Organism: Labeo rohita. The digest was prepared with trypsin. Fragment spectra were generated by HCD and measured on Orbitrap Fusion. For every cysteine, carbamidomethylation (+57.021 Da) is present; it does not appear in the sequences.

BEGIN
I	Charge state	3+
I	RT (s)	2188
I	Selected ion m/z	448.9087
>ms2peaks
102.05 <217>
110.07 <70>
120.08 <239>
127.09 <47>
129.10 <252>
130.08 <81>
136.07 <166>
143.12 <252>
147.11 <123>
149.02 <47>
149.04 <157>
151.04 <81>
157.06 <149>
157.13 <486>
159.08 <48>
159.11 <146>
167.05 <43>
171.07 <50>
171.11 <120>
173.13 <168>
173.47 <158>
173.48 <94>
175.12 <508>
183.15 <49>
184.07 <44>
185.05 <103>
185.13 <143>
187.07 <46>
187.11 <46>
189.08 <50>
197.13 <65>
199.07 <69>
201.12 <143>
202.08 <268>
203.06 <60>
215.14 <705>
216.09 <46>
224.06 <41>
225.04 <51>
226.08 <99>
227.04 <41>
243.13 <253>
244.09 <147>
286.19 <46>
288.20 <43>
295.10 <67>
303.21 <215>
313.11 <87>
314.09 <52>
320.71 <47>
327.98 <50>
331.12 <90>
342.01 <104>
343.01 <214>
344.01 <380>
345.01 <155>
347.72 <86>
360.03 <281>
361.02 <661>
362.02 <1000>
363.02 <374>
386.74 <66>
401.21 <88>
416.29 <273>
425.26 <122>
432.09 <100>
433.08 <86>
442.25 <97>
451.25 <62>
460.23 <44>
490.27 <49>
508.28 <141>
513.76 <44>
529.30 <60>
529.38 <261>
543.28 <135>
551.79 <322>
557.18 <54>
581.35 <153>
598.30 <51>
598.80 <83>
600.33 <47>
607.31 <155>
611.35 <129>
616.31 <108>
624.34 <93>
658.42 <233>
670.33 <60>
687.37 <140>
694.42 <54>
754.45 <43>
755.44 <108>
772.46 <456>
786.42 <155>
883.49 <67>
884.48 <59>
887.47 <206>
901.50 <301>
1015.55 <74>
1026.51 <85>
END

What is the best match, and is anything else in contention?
{"LESNENELLKR": "near certain"}

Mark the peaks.
175.12 → y1
303.21 → y2
416.29 → y3
529.38 → y4
658.42 → y5
772.46 → y6
386.74 → y6++
901.50 → y7
451.25 → y7++
1015.55 → y8
508.28 → y8++
551.79 → y9++
616.31 → y10++
243.13 → b2
286.19 → y2-NH3
320.71 → y5-H2O++
754.45 → y6-H2O
755.44 → y6-NH3
883.49 → y7-H2O
884.48 → y7-NH3
442.25 → y7-H2O++
543.28 → y9-NH3++
607.31 → y10-H2O++
215.14 → a2
313.11 → ESN-H2O internal
331.12 → ESN internal
102.05 → imm E

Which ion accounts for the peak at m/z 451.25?
The peak at m/z 451.25 is assigned to y7++, which represents the last 7 residues (ENELLKR), charge 2+.

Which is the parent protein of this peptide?
Polymerase I and transcript release factor-like protein (ROHU_036229, A0A498N817), residues 151 to 161; the same sequence is also encoded elsewhere (other genes: 1).

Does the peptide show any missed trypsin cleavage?
1 left uncut: after K10.